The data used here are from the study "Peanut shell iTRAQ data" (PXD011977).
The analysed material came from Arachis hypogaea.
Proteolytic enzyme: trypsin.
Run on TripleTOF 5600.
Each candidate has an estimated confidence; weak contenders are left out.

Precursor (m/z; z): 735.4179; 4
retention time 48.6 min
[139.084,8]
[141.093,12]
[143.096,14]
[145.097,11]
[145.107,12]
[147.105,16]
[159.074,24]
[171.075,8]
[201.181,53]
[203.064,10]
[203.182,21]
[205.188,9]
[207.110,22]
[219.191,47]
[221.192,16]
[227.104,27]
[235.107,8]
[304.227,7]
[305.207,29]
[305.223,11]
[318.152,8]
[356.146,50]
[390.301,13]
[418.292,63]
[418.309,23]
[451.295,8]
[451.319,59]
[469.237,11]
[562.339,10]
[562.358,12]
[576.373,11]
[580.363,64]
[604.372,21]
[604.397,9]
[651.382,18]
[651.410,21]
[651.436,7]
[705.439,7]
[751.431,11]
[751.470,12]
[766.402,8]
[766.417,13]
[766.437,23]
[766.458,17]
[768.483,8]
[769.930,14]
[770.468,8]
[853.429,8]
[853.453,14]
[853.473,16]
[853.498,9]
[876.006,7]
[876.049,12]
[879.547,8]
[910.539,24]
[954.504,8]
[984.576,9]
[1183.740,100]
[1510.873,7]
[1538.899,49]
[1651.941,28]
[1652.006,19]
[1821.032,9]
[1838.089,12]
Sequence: [+304.2054]-LWFK[+304.2054]PEELVSFTSN[+0.9840]AEK[+304.2054]
Confidence in the match: probable, 95%
Modified residues: an iTRAQ 8-plex tag on the N-terminus, an iTRAQ 8-plex tag on K4, deamidation on N14 and an iTRAQ 8-plex tag on K17
Elemental formula: C116[13C]21H212N29[15N]3O38
Explained intensity: 56%
Cleavages seen: 14 of 16
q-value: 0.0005
Explained peaks:
[139.084,8] ?
[141.093,12] ?
[143.096,14] ?
[145.097,11] ?
[145.107,12] ?
[147.105,16] ?
[159.074,24] ?
[171.075,8] ?
[201.181,53] ?
[203.064,10] internal SN[+0.9840]
[203.182,21] ?
[205.188,9] ?
[207.110,22] internal SF-CO
[219.191,47] ?
[221.192,16] ?
[227.104,27] internal PE
[235.107,8] internal SF
[304.227,7] ?
[305.207,29] ?
[305.223,11] ?
[318.152,8] ?
[356.146,50] internal PEE
[390.301,13] a1
[418.292,63] b1
[418.309,23] ?
[451.295,8] ?
[451.319,59] y1
[469.237,11] y6-NH3^2+
[562.339,10] ?
[562.358,12] y2-H2O
[576.373,11] a2
[580.363,64] y2
[604.372,21] b2
[604.397,9] ?
[651.382,18] ?
[651.410,21] y3
[651.436,7] ?
[705.439,7] ?
[751.431,11] b3
[751.470,12] ?
[766.402,8] ?
[766.417,13] y4
[766.437,23] ?
[766.458,17] ?
[768.483,8] ?
[769.930,14] b7^2+
[770.468,8] ?
[853.429,8] ?
[853.453,14] y5
[853.473,16] ?
[853.498,9] ?
[876.006,7] b9^2+
[876.049,12] ?
[879.547,8] ?
[910.539,24] b10-H2O^2+
[954.504,8] y6
[984.576,9] b11-NH3^2+
[1183.740,100] b4
[1510.873,7] a7
[1538.899,49] b7
[1651.941,28] b8
[1652.006,19] ?
[1821.032,9] b10-NH3
[1838.089,12] b10